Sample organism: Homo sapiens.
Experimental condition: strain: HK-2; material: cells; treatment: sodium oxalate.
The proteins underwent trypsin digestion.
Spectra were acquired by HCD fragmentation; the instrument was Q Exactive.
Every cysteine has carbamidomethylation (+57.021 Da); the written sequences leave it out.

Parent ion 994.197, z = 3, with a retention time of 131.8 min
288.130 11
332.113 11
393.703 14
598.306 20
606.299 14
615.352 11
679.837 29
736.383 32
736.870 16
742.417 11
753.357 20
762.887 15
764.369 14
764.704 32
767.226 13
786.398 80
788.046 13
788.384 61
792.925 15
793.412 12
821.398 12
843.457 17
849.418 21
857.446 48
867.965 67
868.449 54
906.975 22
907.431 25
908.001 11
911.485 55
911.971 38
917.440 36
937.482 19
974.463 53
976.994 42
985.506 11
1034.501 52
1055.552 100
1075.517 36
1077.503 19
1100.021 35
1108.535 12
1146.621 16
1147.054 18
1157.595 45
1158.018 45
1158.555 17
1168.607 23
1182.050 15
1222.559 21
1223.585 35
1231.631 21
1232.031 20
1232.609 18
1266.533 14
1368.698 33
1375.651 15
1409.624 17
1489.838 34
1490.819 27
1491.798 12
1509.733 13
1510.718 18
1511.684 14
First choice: HRDFPDVISGAYIIEVIPDTPAEAGGLK
Reliability: very likely, 90%
Explained intensity: 20%; Bonds covered: 10 of 27; Protein: Serine protease HTRA1 (HTRA1, Q92743); Residues: 402-429; Taxon: Homo sapiens; Precursor neutral mass: 2979.569 Da; Residues the ladder does not order: H1-A11, P18-D19, A22-K28
Explained peaks:
| m/z | ion |
|---|---|
| 598.306 | b(11)++ |
| 679.837 | b(12)++ |
| 736.383 | b(13)++ |
| 742.417 | y(8) |
| 792.925 | b(14)++ |
| 843.457 | y(9) |
| 849.418 | b(7)-H2O |
| 857.446 | b(15)++ |
| 906.975 | b(16)++ |
| 1055.552 | y(11) |
| 1168.607 | b(21)++ |
| 1491.798 | y(15)-H2O |
Further peaks fit a co-eluting peptide: ERPEISPPSDFEHTIHVGFDAVTGEFTGMPEQWAR, 4+, precursor 993.24. Ions: y(6) 786.398, y(7) 917.440, y(8) 974.463, y(9) 1075.517, b(10) 1108.535